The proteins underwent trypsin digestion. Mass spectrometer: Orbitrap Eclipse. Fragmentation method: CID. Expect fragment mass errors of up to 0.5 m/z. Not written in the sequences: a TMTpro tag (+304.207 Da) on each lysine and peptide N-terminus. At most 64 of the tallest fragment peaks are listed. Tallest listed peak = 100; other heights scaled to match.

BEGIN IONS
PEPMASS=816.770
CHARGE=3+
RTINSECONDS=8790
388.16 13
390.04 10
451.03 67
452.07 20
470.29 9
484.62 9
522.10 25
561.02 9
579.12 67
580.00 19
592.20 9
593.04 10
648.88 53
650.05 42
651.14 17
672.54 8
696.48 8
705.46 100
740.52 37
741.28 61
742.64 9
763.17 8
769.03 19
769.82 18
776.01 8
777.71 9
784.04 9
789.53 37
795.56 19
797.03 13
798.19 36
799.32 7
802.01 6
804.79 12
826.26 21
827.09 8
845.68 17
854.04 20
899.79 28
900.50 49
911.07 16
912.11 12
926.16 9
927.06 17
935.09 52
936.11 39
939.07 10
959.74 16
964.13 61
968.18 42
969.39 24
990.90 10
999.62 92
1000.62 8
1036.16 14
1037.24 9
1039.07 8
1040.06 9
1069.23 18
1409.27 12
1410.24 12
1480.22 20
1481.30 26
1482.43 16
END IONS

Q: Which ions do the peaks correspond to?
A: 451.03 = y1+, 452.07 = y1+ iso1, 484.62 = y8++, 522.10 = y2+, 561.02 = y3-H2O+, 579.12 = y3+, 580.00 = y3+ iso1, 648.88 = b9++, 705.46 = b10++, 741.28 = b11++, 769.03 = b12++, 776.01 = b5+, 797.03 = y5+, 798.19 = b13++, 826.26 = b14++, 854.04 = y6+, 899.79 = b15++, 911.07 = y7+, 912.11 = y7+ iso1, 935.09 = b16++, 939.07 = b6+, 964.13 = b17++, 968.18 = y8+, 999.62 = b18++, 1039.07 = y9+

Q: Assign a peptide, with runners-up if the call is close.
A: AETVAYEDLLAGGGM[Oxidation]AGAK
Match probability: 99%

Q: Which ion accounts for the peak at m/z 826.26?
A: The annotation at m/z 826.26 is b14++, which stands for the first 14 residues (AETVAYEDLLAGGG), charge 2+.